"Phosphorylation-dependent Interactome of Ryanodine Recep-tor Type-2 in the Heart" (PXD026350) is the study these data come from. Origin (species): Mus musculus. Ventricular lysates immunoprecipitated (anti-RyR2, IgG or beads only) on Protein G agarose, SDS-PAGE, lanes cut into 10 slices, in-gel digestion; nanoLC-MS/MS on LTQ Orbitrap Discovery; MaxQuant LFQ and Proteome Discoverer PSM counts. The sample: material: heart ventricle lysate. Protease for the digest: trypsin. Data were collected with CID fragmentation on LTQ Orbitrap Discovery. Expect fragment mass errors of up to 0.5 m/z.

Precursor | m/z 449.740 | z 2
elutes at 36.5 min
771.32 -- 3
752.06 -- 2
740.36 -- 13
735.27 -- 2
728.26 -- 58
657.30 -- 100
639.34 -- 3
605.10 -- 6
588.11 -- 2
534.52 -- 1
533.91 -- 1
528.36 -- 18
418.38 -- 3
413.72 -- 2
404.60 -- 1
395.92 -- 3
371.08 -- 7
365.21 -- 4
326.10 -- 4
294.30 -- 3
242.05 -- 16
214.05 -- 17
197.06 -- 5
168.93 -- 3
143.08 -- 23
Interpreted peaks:
294.30: y2
365.21: y3
528.36: y4
657.30: y5
728.26: y6
242.05: b2
371.08: b3
605.10: b5
639.34: y5-H2O
143.08: a1
214.05: a2
Assignment: [+57.0215]-IAEYAFK
Confidence in the match: 0.70
Close rivals: none of these (confidence 0.30)
Neutral mass: 897.465 Da